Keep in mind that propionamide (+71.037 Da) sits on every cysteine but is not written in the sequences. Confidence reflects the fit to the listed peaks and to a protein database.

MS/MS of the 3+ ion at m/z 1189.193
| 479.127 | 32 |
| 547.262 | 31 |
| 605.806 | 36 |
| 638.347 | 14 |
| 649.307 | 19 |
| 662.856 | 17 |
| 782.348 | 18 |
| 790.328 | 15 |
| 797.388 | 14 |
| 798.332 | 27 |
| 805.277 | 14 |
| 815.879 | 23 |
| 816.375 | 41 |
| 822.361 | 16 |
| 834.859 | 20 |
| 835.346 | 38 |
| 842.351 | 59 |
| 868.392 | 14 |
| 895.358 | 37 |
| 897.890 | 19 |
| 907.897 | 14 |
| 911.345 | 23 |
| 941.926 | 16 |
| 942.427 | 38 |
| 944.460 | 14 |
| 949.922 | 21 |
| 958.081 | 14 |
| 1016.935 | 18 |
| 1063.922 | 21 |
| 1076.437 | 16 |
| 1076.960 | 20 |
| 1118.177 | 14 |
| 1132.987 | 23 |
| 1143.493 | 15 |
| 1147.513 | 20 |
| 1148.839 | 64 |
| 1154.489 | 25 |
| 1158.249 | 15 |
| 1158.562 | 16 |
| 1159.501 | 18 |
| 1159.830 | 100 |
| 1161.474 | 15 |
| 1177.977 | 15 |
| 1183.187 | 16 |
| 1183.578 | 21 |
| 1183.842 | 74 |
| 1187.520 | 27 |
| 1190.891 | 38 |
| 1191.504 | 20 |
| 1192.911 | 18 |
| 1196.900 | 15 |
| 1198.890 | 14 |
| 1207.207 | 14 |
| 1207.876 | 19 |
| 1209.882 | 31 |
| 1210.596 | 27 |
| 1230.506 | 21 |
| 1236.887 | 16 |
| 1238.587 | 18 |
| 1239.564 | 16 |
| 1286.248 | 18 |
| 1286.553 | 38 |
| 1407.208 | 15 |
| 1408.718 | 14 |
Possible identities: none found

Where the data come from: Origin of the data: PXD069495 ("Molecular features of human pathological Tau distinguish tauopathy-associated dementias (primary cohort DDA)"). The sample was prepared from Homo sapiens. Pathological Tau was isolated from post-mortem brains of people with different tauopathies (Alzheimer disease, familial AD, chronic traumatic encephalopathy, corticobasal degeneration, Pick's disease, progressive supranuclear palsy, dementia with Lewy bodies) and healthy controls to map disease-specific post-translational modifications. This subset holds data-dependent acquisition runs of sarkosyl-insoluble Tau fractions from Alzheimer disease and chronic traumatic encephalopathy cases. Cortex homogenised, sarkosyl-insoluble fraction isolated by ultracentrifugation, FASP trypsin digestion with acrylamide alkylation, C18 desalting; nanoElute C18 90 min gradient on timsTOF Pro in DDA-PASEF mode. Sample details: material: cerebral cortex; clinical group: chronic traumatic encephalopathy; extract: sarkosyl-insoluble fraction. For digestion, trypsin was used. Recorded on timsTOF Pro.